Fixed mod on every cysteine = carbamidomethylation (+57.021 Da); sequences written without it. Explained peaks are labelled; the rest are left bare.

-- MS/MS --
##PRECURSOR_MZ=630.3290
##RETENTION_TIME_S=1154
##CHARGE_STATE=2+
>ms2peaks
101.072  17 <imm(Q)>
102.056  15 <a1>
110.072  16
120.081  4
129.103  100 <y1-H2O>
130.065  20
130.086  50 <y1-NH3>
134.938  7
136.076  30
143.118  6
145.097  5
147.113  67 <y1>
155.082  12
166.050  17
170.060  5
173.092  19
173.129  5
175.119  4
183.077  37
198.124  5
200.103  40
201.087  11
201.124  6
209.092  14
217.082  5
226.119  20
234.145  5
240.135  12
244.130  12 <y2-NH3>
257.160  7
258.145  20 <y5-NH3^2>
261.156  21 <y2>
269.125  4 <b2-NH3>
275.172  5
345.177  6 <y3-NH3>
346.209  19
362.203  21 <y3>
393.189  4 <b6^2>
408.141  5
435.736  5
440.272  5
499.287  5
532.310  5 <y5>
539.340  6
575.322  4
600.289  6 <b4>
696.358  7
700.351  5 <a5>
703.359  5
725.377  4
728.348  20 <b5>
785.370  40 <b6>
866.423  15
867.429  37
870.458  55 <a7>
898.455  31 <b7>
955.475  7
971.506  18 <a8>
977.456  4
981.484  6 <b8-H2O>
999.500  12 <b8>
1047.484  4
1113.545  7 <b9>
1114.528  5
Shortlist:
- ERQWQGITNK (confidence 99%)
PTMs: none
Theoretical neutral mass: 1258.6418 Da
Matched intensity: 54%
Observed mass: 1258.643 Da
Residues the ladder does not order: E1-W4

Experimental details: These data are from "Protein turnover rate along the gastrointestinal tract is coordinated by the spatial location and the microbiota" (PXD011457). Sample source (organism): Mus musculus. The sample: treatment: germ-free. The protein sample was treated with trypsin for digestion. Fragmentation was done with HCD.